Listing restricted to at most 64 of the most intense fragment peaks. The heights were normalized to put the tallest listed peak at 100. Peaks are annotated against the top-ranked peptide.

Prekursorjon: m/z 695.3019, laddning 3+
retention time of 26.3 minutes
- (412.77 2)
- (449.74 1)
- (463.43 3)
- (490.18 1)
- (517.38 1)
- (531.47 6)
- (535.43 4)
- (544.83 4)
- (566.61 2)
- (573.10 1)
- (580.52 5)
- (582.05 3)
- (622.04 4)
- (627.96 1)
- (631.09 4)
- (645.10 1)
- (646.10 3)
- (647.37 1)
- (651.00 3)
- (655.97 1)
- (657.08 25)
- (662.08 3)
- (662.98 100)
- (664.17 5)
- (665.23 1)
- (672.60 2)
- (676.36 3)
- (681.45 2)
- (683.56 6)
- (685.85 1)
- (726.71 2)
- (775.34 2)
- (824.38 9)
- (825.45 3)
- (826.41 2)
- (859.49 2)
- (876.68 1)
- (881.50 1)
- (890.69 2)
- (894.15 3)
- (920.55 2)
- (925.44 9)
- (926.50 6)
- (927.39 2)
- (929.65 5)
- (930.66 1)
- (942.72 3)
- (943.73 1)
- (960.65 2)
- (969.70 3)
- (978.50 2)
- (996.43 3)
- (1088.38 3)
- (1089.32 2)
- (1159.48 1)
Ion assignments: -
Best candidate: unassigned

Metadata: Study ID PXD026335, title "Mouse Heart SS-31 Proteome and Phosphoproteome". The sample was taken from Mus musculus. Digested with trypsin. Peptide fragmentation: CID. MS2 resolution: low (0.5 m/z tolerance).